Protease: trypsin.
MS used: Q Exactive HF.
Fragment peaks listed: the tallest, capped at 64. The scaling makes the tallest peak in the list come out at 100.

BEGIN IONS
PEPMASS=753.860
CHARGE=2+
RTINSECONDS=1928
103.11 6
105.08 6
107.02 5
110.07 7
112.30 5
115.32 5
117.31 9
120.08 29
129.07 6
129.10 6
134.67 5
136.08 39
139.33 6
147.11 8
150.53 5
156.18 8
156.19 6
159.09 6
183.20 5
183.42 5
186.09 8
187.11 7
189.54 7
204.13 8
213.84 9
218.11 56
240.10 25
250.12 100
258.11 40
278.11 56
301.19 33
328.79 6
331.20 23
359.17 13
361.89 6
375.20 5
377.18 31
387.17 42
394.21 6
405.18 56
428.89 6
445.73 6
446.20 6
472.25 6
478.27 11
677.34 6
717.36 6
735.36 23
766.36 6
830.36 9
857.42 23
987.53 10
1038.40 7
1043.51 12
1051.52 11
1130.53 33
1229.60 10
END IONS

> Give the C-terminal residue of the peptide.
Lysine, written K.

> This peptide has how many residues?
It has 12 residues.

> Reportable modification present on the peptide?
No, nothing to report.

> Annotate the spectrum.
110.07 imm(H), 129.10 y1-H2O, 136.08 imm(Y), 147.11 y1, 159.09 imm(W), 187.11 y2-NH3, 204.13 y2, 250.12 a2, 278.11 b2, 301.19 y3, 359.17 b3-H2O, 377.18 b3, 446.20 b4-H2O, 677.34 y6-NH3, 857.42 y7, 1043.51 y8, 1130.53 y9, 1229.60 y10

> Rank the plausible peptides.
NYVSWYQQHPGK
Estimated confidence: firm, 99%

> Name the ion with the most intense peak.
The m/z 250.12 peak is a2, meaning the first 2 residues (NY), charge 1+, minus CO.

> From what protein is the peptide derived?
Immunoglobulin lambda variable 2-8 (IGLV2-8, P01709), residues 52 to 63 (shared; other genes: 2).

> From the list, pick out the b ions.
b2 and b3.

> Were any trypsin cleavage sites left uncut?
No missed sites.